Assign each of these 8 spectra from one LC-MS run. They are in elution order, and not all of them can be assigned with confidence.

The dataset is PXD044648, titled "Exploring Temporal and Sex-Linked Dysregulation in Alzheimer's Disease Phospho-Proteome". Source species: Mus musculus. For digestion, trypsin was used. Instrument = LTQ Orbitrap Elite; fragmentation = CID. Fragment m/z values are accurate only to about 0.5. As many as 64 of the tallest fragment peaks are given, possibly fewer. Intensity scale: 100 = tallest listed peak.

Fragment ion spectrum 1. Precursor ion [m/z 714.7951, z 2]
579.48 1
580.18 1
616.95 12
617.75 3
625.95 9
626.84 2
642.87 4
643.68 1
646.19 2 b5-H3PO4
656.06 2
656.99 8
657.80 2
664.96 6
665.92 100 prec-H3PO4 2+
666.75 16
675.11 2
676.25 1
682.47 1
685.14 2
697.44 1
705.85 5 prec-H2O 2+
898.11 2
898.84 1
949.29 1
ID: RRS(+79.97)PS(+79.97)PYYSR (0.50)

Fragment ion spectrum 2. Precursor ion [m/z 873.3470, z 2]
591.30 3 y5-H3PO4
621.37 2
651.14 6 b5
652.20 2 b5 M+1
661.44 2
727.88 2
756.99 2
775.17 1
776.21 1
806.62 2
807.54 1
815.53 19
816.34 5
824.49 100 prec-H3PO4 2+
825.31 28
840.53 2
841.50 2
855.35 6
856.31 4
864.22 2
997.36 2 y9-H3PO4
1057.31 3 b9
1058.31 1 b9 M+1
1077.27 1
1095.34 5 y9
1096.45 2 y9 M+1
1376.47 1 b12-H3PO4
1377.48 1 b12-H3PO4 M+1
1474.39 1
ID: YQDEDGPHDHS(+79.97)LPR (0.90)
PTMs: phosphorylation on S11 | Calculated monoisotopic mass: 1744.6842 Da | Explained intensity: 61% | Backbone bonds with an ion: 2 of 13

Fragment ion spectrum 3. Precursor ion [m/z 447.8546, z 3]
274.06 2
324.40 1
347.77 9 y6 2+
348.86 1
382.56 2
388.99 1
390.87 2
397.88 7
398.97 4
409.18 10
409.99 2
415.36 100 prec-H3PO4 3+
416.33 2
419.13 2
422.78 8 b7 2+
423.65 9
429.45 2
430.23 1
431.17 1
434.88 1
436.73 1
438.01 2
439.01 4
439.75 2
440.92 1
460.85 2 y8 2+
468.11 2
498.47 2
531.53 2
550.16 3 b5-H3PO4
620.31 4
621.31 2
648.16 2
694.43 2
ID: S(+79.97)SS(+79.97)PEPVTHLK (0.45); SS(+79.97)S(+79.97)PEPVTHLK (0.30); S(+79.97)S(+79.97)SPEPVTHLK (0.10)
Too few site-determining ions to place the modification firmly.

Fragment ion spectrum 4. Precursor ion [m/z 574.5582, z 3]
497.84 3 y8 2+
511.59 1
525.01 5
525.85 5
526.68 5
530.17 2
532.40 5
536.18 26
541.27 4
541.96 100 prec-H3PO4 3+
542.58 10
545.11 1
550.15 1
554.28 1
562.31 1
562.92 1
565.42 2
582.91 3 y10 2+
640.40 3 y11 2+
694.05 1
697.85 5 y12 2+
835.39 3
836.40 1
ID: S(+79.97)C(+57.02)DDGLNTFRDEGR (0.90)
PTMs: phosphorylation on S1 and carbamidomethylation on C2 | Calculated monoisotopic mass: 1720.6512 Da | Explained intensity: 60% | Backbone bonds with an ion: 4 of 13

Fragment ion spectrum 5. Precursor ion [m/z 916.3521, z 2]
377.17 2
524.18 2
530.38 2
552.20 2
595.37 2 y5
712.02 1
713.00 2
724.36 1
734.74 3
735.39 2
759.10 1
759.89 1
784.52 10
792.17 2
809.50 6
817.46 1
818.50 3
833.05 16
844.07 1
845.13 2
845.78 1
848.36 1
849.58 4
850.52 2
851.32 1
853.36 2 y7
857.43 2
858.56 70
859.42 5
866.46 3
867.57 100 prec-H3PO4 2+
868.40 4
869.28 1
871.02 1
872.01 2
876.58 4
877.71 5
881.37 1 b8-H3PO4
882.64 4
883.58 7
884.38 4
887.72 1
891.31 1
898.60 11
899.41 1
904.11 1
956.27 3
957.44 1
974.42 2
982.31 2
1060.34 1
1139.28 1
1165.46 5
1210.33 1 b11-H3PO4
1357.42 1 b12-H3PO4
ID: VVS(+79.97)STS(+79.97)EEEEAFTEK (0.35); VVSS(+79.97)TS(+79.97)EEEEAFTEK (0.20); VVS(+79.97)S(+79.97)TSEEEEAFTEK (0.15); VVS(+79.97)ST(+79.97)SEEEEAFTEK (0.10)
Too few site-determining ions to place the modification firmly.

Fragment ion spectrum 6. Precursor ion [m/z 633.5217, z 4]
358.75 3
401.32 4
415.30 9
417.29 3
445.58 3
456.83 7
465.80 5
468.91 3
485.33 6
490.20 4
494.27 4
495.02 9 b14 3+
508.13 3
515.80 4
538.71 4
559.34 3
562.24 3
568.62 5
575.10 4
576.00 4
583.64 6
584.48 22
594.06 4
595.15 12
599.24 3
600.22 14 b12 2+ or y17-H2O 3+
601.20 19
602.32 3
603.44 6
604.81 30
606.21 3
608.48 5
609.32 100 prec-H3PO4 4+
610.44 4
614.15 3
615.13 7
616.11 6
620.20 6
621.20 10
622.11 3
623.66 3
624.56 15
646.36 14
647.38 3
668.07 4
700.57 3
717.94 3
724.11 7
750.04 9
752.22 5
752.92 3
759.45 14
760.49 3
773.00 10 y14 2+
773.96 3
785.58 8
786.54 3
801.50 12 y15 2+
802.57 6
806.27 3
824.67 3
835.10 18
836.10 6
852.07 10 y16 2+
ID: KHS(+79.97)PGEITGPGGHFMTSDSS(+79.97)LTK (0.35); KHS(+79.97)PGEITGPGGHFMTSDS(+79.97)SLTK (0.30); KHS(+79.97)PGEITGPGGHFMTSDSSLT(+79.97)K (0.15); KHS(+79.97)PGEITGPGGHFMTS(+79.97)DSSLTK (0.10)
Too few site-determining ions to place the modification firmly.

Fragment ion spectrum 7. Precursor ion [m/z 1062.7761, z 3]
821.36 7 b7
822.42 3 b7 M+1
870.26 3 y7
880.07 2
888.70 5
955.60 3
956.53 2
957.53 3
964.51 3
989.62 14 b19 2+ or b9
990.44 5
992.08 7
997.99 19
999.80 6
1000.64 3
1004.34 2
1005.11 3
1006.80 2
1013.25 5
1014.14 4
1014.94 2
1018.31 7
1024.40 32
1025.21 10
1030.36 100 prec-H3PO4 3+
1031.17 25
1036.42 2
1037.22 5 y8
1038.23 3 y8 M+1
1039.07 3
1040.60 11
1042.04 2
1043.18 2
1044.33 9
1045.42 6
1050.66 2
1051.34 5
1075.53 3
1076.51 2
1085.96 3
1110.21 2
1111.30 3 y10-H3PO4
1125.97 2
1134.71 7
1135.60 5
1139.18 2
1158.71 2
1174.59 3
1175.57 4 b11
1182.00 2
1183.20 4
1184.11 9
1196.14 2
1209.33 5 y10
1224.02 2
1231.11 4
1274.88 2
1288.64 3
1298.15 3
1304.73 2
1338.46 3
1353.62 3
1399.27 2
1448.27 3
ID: KYSDVEVPASVTGHSFASDGDS(+79.97)GTC(+57.02)S(+79.97)PLR (0.70); KYSDVEVPASVTGHSFASDGDSGT(+79.97)C(+57.02)S(+79.97)PLR (0.15); KYSDVEVPASVTGHSFASDGDS(+79.97)GT(+79.97)C(+57.02)SPLR (0.05)
Too few site-determining ions to place the modification firmly.

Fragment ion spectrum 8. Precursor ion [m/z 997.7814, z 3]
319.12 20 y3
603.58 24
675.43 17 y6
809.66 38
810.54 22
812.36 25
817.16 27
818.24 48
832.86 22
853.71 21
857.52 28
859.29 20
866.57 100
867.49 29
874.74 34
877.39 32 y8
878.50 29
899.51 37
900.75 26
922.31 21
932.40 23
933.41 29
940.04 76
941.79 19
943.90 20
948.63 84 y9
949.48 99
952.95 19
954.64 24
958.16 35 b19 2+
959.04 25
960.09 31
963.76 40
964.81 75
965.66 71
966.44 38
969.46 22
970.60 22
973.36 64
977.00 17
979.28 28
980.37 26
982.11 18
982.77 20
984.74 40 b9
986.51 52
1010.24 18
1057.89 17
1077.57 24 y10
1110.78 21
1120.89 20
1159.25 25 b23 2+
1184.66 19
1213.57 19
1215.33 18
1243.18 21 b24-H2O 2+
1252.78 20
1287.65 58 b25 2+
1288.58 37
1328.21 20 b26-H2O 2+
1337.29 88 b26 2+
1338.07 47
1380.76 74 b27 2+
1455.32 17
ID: LDSPPPS(+79.97)PITEASEAAEAAEADSWAVSGR (0.45); LDS(+79.97)PPPSPITEASEAAEAAEADSWAVSGR (0.45)
Too few site-determining ions to place the modification firmly.